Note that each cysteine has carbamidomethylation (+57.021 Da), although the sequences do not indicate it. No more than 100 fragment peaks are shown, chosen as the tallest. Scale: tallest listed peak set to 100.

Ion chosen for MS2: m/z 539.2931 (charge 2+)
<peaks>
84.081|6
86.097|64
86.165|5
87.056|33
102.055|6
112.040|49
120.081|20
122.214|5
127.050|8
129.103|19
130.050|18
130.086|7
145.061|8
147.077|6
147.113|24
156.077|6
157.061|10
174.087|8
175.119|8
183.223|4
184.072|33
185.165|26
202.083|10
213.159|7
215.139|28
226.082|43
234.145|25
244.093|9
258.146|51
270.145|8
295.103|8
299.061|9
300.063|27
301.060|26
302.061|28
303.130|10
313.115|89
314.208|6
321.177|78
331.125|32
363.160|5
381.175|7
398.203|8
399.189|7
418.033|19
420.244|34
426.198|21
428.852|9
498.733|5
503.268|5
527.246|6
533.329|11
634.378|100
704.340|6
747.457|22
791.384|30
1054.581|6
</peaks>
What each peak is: 147.113 (y1), 234.145 (y2), 321.177 (y3), 420.244 (y4), 533.329 (y5), 634.378 (y6), 747.457 (y7), 130.050 (b1), 244.093 (b2), 331.125 (b3), 129.103 (y1-H2O), 130.086 (y1-NH3), 226.082 (b2-H2O), 313.115 (b3-H2O), 426.198 (b4-H2O), 527.246 (b5-H2O), 102.055 (a1), 303.130 (a3), 174.087 (int(NS-CO)), 184.072 (int(NS-H2O)), 185.165 (int(LV-CO)), 202.083 (int(NS)), 213.159 (int(LV)), 215.139 (int(IT)), 314.208 (int(TLV)), 84.081 (imm(K-NH3)), 86.097 (imm(L/I)), 87.056 (imm(N))
Candidate sequences:
1) [Acetyl]-SNSITLVSSK (very high, 99%)
Calculated monoisotopic mass: 1076.5714 Da
Precursor mass error: +0.3 ppm
Intensity explained: 66%
Neutral mass: 1076.572 Da

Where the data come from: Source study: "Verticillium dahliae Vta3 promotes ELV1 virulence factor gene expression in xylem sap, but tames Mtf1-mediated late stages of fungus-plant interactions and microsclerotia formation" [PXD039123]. Origin (species): Verticillium dahliae JR2. The sample: strain: JR2; material: mycelium; medium: potato dextrose medium; time: 5 days growth; extract: GFP-Trap pull-down eluate. Protease: trypsin. Instrument of acquisition: Q Exactive HF. Multiply charged fragments may be listed at their singly charged m/z, since the data were charge-deconvoluted.